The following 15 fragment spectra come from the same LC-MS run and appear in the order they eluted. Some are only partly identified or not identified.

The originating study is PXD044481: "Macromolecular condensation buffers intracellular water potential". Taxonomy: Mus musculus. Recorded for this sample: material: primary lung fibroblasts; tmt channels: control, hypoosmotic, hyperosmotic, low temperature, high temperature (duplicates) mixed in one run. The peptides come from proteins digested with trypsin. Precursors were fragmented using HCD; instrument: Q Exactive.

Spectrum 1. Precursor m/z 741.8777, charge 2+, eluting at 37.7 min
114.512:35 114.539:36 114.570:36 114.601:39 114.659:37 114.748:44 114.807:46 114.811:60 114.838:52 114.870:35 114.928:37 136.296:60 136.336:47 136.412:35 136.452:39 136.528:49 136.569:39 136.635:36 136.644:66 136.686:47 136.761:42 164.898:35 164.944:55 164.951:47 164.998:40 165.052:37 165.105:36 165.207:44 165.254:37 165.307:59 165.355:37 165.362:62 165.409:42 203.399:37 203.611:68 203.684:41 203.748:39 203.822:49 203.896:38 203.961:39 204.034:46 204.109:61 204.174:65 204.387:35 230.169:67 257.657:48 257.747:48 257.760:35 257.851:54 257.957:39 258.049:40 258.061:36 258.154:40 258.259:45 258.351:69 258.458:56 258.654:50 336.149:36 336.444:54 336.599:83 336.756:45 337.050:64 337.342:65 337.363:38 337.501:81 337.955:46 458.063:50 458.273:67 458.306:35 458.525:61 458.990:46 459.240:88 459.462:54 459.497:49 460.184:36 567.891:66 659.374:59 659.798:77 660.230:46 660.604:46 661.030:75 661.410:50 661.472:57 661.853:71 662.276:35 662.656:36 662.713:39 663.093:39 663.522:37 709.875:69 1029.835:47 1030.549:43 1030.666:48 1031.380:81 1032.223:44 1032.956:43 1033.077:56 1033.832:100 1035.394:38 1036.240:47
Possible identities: no confident match
Precursor neutral mass: 1481.741 Da

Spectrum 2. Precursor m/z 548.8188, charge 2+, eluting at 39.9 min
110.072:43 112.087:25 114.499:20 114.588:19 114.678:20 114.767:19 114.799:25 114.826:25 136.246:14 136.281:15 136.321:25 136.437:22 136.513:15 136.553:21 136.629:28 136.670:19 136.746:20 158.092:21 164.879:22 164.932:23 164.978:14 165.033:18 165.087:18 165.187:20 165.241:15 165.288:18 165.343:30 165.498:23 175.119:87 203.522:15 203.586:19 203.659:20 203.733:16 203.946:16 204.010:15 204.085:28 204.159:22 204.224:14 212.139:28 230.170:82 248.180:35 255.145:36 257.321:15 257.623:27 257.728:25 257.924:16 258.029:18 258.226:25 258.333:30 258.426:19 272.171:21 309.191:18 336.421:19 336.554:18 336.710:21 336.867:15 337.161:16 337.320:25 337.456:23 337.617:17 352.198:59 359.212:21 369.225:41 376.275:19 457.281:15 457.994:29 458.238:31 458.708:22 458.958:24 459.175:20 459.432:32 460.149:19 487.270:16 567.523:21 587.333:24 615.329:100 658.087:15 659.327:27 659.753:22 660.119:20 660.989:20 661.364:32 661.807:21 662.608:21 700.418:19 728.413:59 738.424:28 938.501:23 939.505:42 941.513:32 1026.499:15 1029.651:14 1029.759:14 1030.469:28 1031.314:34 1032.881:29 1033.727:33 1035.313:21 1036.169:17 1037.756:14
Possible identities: {"[TMT6plex]-EQQLPPR": "70%"}
Precursor neutral mass: 1095.623 Da
Fragment annotation: R-17 immonium (112.087) | y1-17 (158.092) | y1 (175.119) | tag ion (230.170) | y2-17 (255.145) | y2 (272.171) | y3-17 (352.198) | b1 (359.212) | y3 (369.225) | b2 (487.270) | a3 (587.333) | b3 (615.329) | a4 (700.418) | b4 (728.413) | y6 (738.424)

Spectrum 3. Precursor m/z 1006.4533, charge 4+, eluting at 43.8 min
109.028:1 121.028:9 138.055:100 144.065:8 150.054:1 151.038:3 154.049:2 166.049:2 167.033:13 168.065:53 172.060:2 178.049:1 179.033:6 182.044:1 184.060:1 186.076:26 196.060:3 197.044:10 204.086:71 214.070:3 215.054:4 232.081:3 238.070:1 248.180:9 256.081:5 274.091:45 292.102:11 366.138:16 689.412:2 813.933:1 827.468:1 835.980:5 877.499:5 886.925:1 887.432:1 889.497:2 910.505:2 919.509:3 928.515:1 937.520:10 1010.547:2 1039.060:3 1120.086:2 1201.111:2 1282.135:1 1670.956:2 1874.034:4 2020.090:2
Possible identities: unknown
Precursor neutral mass: 4021.784 Da

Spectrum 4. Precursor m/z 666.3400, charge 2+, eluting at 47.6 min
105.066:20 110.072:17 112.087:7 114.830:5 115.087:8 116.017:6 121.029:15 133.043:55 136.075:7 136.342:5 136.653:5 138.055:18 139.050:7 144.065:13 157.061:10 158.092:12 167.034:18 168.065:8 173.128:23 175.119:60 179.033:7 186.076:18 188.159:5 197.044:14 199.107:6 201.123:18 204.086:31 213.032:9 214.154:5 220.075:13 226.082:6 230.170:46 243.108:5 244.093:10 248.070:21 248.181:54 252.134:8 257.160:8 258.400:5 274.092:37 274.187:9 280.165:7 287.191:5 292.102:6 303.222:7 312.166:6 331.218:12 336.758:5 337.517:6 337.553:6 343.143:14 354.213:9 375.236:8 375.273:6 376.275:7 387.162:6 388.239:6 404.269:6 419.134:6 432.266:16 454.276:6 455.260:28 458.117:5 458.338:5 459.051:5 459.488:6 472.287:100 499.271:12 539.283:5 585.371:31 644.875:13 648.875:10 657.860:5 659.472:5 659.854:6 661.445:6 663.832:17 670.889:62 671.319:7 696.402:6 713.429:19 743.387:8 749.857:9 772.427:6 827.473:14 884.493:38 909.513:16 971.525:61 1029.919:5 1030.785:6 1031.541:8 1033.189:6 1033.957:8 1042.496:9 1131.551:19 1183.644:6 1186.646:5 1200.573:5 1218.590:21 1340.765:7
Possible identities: no peptide assigned
Precursor neutral mass: 1330.665 Da

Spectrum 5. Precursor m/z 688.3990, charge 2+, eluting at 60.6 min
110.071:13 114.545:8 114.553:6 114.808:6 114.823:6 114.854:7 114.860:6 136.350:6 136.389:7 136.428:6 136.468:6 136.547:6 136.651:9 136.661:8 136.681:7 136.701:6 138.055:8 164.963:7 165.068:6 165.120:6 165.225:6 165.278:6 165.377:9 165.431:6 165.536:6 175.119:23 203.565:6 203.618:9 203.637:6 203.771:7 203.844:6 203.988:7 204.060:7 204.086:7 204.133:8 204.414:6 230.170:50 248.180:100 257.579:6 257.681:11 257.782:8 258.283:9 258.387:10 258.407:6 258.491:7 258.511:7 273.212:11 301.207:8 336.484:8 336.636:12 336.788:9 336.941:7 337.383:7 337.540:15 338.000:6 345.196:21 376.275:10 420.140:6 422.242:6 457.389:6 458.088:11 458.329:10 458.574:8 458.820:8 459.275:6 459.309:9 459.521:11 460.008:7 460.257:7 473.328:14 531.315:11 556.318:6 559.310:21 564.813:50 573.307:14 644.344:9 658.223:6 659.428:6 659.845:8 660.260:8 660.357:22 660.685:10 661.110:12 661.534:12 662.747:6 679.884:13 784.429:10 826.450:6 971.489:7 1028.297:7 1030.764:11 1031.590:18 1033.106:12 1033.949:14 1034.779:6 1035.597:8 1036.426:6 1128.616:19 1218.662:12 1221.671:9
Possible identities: unidentified
Precursor neutral mass: 1374.783 Da

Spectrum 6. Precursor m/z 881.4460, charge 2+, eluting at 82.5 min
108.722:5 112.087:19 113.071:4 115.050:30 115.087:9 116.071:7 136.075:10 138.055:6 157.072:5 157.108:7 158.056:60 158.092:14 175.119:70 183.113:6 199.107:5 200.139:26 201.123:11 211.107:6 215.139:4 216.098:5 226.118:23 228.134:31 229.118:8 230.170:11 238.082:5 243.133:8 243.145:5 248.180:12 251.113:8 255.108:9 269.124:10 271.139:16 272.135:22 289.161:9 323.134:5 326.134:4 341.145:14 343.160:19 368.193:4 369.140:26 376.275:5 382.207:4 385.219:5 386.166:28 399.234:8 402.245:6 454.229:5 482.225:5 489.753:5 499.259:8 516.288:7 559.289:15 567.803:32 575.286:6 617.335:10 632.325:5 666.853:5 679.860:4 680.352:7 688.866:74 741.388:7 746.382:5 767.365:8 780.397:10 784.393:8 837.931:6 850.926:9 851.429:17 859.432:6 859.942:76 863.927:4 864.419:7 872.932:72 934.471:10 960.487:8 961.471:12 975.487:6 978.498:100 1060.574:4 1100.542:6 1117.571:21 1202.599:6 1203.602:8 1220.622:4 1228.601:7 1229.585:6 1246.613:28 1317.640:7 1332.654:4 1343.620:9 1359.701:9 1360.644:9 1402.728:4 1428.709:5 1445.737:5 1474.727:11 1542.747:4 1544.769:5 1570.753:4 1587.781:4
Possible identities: {"[TMT6plex]-GSASHEYRELNNR": "70%"}
Precursor neutral mass: 1760.877 Da
Fragment annotation: R-17 immonium (112.087) | Y immonium (136.075) | y1-18 (157.108) | y1-17 (158.092) | y1 (175.119) | y2-17 (272.135) | y2 (289.161) | y4-17 (499.259) | y4 (516.288) | b8^2+ (559.289) | b10^2+ (680.352) | b6-18 (780.397) | p-17^2+ (872.932) | b7 (961.471) | b8-17 (1100.542) | b8 (1117.571) | b9-18 (1228.601) | b9-17 (1229.585) | b9 (1246.613) | y10 (1317.640) | b10 (1359.701) | b12-17 (1570.753) | b12 (1587.781)

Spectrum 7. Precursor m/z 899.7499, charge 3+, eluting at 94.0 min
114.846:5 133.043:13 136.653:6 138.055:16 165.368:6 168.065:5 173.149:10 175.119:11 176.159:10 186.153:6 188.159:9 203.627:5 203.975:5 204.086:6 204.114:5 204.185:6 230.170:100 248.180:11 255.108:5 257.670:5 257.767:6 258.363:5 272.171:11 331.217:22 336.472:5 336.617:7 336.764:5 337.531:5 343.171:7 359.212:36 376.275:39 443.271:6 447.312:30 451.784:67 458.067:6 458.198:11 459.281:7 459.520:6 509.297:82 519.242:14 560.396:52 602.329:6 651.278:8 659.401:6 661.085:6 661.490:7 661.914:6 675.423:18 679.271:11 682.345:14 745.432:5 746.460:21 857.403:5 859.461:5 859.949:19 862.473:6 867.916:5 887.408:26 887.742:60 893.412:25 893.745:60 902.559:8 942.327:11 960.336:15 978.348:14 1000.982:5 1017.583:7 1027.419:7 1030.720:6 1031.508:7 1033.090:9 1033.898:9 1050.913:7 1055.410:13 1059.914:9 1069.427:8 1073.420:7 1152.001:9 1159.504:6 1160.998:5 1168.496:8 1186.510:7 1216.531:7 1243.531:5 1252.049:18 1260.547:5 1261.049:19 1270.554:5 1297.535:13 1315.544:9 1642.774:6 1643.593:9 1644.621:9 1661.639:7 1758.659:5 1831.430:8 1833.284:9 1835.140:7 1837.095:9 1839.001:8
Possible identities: unknown
Precursor neutral mass: 2696.228 Da

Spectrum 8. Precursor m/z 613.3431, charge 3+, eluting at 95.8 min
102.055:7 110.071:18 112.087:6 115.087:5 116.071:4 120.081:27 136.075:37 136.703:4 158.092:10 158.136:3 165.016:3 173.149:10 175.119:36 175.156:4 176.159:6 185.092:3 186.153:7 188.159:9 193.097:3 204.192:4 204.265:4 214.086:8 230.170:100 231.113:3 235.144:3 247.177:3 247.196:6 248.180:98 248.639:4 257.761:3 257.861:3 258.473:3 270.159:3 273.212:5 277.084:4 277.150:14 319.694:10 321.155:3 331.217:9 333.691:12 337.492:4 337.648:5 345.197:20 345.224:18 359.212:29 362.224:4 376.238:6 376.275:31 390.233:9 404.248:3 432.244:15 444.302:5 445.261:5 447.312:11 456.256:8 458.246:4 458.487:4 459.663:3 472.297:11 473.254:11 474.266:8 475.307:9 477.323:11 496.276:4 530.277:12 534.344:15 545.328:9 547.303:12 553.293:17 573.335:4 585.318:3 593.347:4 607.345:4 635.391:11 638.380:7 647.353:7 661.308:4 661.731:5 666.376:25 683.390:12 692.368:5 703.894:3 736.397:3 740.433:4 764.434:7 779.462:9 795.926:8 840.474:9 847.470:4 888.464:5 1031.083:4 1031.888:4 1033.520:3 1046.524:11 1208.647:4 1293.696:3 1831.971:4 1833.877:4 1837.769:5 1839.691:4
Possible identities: none found
Precursor neutral mass: 1837.007 Da

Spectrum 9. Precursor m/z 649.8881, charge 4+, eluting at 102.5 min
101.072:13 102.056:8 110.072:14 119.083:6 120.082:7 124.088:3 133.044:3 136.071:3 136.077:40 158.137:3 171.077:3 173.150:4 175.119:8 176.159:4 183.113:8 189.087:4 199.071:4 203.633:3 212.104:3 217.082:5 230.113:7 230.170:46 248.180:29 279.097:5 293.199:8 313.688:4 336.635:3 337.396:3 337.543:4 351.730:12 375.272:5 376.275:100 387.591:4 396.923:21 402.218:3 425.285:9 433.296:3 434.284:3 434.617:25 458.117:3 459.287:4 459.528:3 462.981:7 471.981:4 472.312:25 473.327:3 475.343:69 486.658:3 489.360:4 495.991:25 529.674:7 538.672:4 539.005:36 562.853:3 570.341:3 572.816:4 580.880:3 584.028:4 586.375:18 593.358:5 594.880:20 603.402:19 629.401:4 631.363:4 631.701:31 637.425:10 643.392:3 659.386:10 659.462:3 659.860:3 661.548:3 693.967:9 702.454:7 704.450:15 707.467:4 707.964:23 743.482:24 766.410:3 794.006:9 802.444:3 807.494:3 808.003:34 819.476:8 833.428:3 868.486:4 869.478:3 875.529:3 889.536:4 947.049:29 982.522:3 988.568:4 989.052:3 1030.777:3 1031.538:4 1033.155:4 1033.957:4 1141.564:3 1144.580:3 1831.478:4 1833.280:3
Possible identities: {"[TMT6plex]-K[TMT6plex]DK[TMT6plex]EIIAEYDTQVK[TMT6plex]": "95%"}
PTMs: a TMT 6/10/11-plex tag on the N-terminus, a TMT 6/10/11-plex tag on K1, a TMT 6/10/11-plex tag on K3 and a TMT 6/10/11-plex tag on K14 | Mass error: -2.4 ppm | Intensity explained: 69% | Protein: SLIT-ROBO Rho GTPase-activating protein 2 (Srgap2, Q91Z67) | Precursor neutral mass: 2595.523 Da
Fragment annotation: Q immonium (101.072) | E immonium (102.056) | Y immonium (136.077) | internal DT-28 (189.087) | internal DT-18 (199.071) | internal TQ-18 (212.104) | internal DT (217.082) | internal TQ (230.113) | tag ion (230.170) | internal YD (279.097) | b2^2+ (351.730) | y1 (376.275) | b4^3+ (396.923) | b5^3+ (434.617) | b6^3+ (472.312) | y2 (475.343) | b7^3+ (495.991) | b8^3+ (539.005) | y3-17 (586.375) | b9^3+ (593.358) | b4^2+ (594.880) | y3 (603.402) | b10^3+ (631.701) | b2 (702.454) | y4 (704.450) | b6^2+ (707.964) | b7^2+ (743.482) | y5-17 (802.444) | b8^2+ (808.003) | y5 (819.476) | b9^2+ (889.536) | b10^2+ (947.049) | b11-18^2+ (988.568) | b11-17^2+ (989.052)

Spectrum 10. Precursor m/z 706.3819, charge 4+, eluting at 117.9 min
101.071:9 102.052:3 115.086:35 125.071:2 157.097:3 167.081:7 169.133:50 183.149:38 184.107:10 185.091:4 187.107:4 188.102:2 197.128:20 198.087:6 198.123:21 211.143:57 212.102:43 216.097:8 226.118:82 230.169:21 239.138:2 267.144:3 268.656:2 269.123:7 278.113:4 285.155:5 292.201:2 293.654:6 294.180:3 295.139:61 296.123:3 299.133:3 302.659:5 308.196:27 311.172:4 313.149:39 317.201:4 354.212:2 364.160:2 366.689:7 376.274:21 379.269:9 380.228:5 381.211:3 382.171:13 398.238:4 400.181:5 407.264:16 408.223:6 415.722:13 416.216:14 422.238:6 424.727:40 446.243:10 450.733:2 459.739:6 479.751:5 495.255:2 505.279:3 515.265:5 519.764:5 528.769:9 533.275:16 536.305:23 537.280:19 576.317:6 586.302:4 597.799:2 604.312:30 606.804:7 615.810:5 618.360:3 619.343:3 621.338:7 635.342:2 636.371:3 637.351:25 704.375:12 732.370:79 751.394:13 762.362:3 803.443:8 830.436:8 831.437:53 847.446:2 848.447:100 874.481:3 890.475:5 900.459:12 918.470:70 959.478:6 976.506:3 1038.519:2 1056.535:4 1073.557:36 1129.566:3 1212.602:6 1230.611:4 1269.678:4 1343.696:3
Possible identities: {"[TMT6plex]-SESAQVSPNTIPLPVPQPNTC[Carbamidomethyl]K[TMT6plex]": "99%"}
PTMs: a TMT 6/10/11-plex tag on the N-terminus, carbamidomethylation on C21 and a TMT 6/10/11-plex tag on K22 | Mass error: -2.3 ppm | Intensity explained: 87% | Protein: Fibulin-2 (Fbln2, P37889) | Precursor neutral mass: 2821.498 Da
Fragment annotation: Q immonium (101.071) | internal SP-28 (157.097) | internal SP-18 (167.081) | internal PV-28 (169.133) | internal IP-28 (183.149) | internal PN-28 (184.107) | internal SP (185.091) | internal VS (187.107) | internal NT-28 (188.102) | internal PV (197.128) | internal NT-18 (198.087) | internal PQ-28 (198.123) | internal IP (211.143) | internal PN (212.102) | internal NT (216.097) | internal PQ (226.118) | tag ion (230.169) | y2^2+ (268.656) | internal PVP (294.180) | internal PNT-18 (295.139) | internal SPN (299.133) | internal PLP (308.196) | internal PNT (313.149) | b1 (317.201) | y1 (376.274) | internal SPNT (400.181) | internal PLPV (407.264) | y5-18^2+ (415.722) | y5-17^2+ (416.216) | internal PVPQ (422.238) | y5^2+ (424.727) | b2 (446.243) | y6-18^2+ (479.751) | a3 (505.279) | b3-18 (515.265) | y7-17^2+ (528.769) | b3 (533.275) | y2 (536.305) | y7^2+ (537.280) | a4 (576.317) | b4-18 (586.302) | b4 (604.312) | y3-18 (619.343) | y9^2+ (635.342) | internal PNTIPL (636.371) | y3 (637.351) | a5 (704.375) | b5 (732.370) | y4 (751.394) | a6 (803.443) | y5-18 (830.436) | b6 (831.437) | y5 (848.447) | a7 (890.475) | b7-18 (900.459) | b7 (918.470) | y6-17 (959.478) | y6 (976.506) | y7-17 (1056.535) | y7 (1073.557) | b9 (1129.566) | b10-18 (1212.602) | b10 (1230.611) | y9 (1269.678) | b11 (1343.696)

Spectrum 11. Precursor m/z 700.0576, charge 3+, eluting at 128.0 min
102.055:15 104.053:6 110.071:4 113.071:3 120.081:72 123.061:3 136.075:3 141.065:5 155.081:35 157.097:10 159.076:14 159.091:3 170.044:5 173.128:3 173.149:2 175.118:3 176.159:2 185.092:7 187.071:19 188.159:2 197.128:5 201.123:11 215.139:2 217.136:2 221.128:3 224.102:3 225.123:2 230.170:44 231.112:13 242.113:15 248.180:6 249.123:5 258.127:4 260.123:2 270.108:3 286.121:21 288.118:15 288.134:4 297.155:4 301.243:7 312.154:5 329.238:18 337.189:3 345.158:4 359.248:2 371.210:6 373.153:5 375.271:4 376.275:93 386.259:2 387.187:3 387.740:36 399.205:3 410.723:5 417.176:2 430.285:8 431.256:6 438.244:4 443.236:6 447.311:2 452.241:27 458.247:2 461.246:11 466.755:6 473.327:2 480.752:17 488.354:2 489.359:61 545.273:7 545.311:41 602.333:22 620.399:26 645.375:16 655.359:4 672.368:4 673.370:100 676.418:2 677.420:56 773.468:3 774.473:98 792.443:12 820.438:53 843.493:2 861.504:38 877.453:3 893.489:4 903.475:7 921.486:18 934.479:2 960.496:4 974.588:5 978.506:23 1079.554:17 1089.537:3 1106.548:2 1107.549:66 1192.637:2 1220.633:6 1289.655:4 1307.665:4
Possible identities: unassigned
Precursor neutral mass: 2097.151 Da

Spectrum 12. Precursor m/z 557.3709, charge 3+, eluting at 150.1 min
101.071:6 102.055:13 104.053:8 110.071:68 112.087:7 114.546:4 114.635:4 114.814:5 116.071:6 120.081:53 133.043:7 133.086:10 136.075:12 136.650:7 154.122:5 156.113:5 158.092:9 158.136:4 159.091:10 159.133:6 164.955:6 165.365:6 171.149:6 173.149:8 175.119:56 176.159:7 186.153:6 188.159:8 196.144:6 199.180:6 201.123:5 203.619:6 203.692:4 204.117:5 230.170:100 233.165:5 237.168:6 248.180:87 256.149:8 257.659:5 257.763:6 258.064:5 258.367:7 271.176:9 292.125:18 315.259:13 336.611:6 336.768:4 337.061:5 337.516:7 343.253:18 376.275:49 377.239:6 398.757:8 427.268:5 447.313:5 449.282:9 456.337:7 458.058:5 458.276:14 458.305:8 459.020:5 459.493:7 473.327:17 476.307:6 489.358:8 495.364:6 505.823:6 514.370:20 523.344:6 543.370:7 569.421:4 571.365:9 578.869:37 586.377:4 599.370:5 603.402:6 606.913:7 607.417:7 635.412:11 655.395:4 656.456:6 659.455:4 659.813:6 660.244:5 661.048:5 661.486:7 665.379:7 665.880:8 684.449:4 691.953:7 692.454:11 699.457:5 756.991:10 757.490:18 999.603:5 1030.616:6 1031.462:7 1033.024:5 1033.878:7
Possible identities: {"[TMT6plex]-IDLLK[TMT6plex]DLLLR": "90%"}
PTMs: a TMT 6/10/11-plex tag on the N-terminus and a TMT 6/10/11-plex tag on K5 | Mass error: +0.1 ppm | Intensity explained: 31% | Protein: Syntaxin-8 (Stx8, O88983) | Precursor neutral mass: 1669.091 Da
Fragment annotation: R-17 immonium (112.087) | y1-17 (158.092) | y1 (175.119) | tag ion (230.170) | y2-17 (271.176) | a1 (315.259) | b1 (343.253) | b2 (458.276) | y4 (514.370) | a3 (543.370) | b3 (571.365) | b6^2+ (578.869) | y8^2+ (606.913) | y8^2+ isotope (607.417) | b7^2+ (635.412) | a4 (656.456) | b4 (684.449) | b8^2+ (691.953) | b8^2+ isotope (692.454)

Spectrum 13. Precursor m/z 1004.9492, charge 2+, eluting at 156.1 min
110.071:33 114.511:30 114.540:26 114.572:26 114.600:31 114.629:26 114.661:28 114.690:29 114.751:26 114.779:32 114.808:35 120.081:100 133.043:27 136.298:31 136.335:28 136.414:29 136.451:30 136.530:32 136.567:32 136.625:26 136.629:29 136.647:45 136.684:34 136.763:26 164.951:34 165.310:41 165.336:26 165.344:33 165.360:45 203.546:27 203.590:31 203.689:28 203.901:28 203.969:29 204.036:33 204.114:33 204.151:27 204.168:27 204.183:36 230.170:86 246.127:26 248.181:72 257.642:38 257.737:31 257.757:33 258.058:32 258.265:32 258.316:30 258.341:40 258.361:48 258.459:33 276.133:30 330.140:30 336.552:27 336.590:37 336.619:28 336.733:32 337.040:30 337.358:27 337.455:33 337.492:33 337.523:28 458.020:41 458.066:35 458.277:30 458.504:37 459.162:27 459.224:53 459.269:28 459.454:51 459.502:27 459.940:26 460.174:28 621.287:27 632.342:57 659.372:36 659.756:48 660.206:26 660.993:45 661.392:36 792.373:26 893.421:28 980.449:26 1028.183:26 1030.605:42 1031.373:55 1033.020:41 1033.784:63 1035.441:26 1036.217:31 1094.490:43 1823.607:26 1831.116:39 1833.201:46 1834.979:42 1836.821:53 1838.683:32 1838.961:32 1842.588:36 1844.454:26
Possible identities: unidentified
Precursor neutral mass: 2007.884 Da

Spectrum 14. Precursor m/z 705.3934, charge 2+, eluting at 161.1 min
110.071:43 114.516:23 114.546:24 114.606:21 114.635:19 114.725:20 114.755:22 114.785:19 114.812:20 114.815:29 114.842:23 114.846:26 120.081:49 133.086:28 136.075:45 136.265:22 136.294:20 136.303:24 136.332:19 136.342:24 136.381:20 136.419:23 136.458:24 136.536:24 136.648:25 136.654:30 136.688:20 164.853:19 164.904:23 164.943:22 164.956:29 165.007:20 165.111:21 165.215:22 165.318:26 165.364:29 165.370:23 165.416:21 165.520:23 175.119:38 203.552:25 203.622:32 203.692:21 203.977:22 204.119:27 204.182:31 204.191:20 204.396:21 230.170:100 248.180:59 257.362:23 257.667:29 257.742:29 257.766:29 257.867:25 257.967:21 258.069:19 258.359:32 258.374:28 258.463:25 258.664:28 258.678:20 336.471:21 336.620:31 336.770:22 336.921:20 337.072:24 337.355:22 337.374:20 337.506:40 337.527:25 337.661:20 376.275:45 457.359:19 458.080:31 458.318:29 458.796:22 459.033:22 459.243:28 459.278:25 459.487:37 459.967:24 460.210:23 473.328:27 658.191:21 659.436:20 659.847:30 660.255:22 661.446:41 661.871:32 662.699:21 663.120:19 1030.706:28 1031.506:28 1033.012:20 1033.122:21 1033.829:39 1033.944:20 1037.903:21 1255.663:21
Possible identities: no peptide assigned
Precursor neutral mass: 1408.772 Da

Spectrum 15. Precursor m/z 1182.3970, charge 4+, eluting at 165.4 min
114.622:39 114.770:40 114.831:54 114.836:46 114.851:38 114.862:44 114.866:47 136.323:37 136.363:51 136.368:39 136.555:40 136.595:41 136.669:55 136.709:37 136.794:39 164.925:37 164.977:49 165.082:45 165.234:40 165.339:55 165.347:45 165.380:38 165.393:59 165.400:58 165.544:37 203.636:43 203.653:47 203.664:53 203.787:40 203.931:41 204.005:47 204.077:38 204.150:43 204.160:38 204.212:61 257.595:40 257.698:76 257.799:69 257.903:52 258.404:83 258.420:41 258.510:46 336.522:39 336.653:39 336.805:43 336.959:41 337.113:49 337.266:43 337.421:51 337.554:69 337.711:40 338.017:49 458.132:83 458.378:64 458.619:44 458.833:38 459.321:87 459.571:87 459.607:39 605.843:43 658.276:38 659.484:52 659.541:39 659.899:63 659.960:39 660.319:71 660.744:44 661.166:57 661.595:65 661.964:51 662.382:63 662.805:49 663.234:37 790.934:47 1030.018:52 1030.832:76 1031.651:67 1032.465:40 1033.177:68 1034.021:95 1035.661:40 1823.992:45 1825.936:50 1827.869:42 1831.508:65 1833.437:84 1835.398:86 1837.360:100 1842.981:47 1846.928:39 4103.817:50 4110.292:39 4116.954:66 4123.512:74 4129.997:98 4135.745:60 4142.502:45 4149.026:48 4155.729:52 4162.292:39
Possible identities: unknown
Precursor neutral mass: 4725.559 Da